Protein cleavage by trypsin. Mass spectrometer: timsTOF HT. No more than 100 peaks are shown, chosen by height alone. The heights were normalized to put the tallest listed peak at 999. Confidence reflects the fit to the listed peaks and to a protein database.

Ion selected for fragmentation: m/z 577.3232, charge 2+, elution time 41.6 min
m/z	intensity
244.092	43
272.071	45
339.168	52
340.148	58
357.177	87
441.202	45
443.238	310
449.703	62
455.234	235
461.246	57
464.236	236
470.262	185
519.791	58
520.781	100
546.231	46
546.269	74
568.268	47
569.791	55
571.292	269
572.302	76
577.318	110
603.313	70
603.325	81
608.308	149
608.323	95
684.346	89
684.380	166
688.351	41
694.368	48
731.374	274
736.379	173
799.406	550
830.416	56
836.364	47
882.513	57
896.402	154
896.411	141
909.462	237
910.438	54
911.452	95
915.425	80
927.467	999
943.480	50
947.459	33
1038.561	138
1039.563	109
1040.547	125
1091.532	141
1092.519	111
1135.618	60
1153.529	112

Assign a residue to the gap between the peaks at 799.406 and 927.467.
Between the peaks lies a gap of 128.061, matching glutamine (Q), for which the residue mass is 128.059.

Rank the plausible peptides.
#1 IIQDLQGNRP [firm, 99%]

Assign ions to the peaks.
internal QD at 244.092, internal IQD at 357.177, y4 at 443.238, y8-H2O^2+ at 455.234, y8^2+ at 464.236, b4 at 470.262, b9^2+ at 519.791, y9^2+ at 520.781, y5 at 571.292, precursor^2+ at 577.318, y6 at 684.380, b6-NH3 at 694.368, y7 at 799.406, y8-H2O at 909.462, y8-NH3 at 910.438, y8 at 927.467, b9 at 1038.561, b9 isotope at 1039.563, y9 at 1040.547